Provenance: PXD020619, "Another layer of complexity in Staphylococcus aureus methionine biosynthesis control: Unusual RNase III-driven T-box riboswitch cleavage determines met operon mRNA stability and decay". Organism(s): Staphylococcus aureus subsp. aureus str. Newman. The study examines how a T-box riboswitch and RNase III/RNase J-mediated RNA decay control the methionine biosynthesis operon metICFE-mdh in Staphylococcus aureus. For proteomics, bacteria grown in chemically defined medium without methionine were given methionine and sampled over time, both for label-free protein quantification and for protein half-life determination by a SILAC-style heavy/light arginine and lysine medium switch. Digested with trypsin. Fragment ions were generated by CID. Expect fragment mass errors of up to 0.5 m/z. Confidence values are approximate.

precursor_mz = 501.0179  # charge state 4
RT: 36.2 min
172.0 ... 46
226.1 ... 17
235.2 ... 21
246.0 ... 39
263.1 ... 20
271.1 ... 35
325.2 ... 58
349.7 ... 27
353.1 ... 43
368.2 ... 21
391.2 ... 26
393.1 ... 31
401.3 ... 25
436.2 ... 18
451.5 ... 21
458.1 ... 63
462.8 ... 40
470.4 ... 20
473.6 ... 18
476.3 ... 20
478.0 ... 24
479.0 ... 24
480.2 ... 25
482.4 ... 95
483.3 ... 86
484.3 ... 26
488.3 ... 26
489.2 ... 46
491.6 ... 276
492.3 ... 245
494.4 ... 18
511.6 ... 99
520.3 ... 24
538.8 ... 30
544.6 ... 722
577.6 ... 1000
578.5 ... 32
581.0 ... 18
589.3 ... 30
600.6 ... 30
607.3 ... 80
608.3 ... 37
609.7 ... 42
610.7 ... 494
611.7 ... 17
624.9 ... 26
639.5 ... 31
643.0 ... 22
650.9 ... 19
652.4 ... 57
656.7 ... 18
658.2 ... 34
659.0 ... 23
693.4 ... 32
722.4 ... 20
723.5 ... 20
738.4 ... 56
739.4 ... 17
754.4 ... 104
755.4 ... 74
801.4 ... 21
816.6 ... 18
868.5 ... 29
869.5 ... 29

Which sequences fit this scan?
GNVVVFHANK[Label:13C(6)15N(2)]NDDYVK[Label:13C(6)15N(2)]R[Label:13C(6)15N(4)]
ID confidence: 0.98

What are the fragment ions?
172.0  b2
271.1  b3
511.6  y12^3
544.6  y13^3
577.6  y14^3
589.3  y9^2
610.7  y15^3
624.9  y10^2
652.4  b12^2
693.4  y11^2